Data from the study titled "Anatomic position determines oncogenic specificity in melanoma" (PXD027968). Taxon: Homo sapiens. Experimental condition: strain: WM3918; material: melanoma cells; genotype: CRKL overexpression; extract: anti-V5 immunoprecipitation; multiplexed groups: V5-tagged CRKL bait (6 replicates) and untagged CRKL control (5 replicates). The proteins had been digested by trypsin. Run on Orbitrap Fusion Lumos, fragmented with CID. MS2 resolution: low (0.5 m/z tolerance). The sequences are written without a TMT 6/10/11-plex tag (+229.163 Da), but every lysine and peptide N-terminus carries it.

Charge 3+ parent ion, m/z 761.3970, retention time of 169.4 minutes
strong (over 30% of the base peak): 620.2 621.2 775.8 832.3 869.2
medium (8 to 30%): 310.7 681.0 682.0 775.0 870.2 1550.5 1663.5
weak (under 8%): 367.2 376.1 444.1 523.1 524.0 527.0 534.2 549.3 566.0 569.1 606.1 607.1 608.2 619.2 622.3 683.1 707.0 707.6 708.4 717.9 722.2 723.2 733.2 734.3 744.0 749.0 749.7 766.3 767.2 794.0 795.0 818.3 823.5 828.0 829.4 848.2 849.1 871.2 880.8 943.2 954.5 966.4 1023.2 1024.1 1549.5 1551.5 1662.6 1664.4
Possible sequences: {"TLYDFPGNDAE[Dehydrated]DLPFK": "45%", "TLYDFPGND[Dehydrated]AEDLPFK": "40%", "something else": "15%"}
The peaks do not settle the modification site.
Source protein: Crk-like protein (CRKL, P46109) | Protein positions: 130-145 | Protein's organism: Homo sapiens | Observed mass: 2281.169 Da
Assignments (first sequence): 620.2 y3 | 832.3 b13^2+ | 621.2 y3 isotope | 775.8 b12^2+ | 869.2 b5 | 870.2 b5 isotope | 310.7 y3^2+ | 733.2 y4 | 523.1 y2 | 1662.6 b13 | 722.2 b4 | 376.1 y1 | 717.9 b11^2+ | 1549.5 b12 | 1023.2 b7 | 734.3 y4 isotope | 880.8 b14^2+ | 524.0 y2 isotope | 444.1 b2 | 1024.1 b7 isotope | 966.4 b6